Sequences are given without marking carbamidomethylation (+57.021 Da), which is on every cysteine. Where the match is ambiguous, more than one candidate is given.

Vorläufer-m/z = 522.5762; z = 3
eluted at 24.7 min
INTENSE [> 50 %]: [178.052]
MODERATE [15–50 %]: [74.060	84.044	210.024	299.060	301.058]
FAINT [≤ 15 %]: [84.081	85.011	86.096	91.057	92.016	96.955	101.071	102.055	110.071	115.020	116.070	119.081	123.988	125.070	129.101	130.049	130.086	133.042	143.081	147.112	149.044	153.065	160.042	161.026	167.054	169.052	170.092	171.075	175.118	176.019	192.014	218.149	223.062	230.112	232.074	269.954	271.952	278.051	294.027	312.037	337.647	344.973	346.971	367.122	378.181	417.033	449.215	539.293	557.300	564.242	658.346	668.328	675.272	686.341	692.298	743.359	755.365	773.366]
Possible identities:
1. ELRGTESTQDACAK | almost certain
Chemical formula: C61H104N20O26S; Matched intensity: 36%; Bond coverage: 9 of 13; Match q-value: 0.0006; Order taken from the database: E1-T5
Interpreted peaks: [(84.044, "imm. E-H2O"), (74.060, "y1 2+"), (102.055, "a1"), (129.101, "y1-H2O"), (564.242, "y5"), (101.071, "imm. Q"), (686.341, "b6"), (84.081, "imm. K-NH3"), (218.149, "y2"), (449.215, "y4"), (147.112, "y1"), (675.272, "y6-NH3"), (133.042, "imm. C(cam)"), (378.181, "y3"), (755.365, "b7-H2O"), (86.096, "imm. L/I"), (692.298, "y6"), (539.293, "b5-H2O"), (658.346, "a6"), (668.328, "b6-H2O"), (557.300, "b5"), (773.366, "b7"), (130.086, "y1-NH3"), (337.647, "y6-H2O 2+")]

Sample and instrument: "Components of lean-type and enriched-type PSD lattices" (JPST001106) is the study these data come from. Recorded for this sample: organism: Rattus norvegicus. The digest was prepared with trypsin. Measured on Q Exactive (HCD).